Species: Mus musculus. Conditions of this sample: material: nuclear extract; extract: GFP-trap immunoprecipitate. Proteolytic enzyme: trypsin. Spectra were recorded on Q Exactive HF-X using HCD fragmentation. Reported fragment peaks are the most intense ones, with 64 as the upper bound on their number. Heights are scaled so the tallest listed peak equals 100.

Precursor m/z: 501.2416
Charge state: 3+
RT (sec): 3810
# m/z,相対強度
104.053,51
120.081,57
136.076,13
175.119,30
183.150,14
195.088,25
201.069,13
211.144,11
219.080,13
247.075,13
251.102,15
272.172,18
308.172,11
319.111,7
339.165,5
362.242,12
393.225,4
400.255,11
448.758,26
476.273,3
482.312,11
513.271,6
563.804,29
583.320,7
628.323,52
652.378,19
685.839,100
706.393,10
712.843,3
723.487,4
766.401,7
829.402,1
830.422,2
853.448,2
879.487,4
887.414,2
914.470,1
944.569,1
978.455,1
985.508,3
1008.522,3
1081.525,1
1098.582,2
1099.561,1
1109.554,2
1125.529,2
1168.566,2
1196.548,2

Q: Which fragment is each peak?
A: imm. M 104.053 | imm. F 120.081 | y1 175.119 | a2 219.080 | b2 247.075 | y3 393.225 | y7++ 448.758 | y9++ 563.804 | y10++ 628.323 | y11++ 685.839 | y6-NH3 766.401 | y7-NH3 879.487 | y8-NH3 1008.522

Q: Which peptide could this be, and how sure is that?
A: MDETEIRSFFAR
Chance of being right: 0.99
Other candidates: n/a

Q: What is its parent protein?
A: Deleted in azoospermia-like (Dazl, Q64368), residues 51 to 62.

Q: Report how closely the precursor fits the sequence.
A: Calculated m/z 501.2416 implies an error of -0.1 ppm.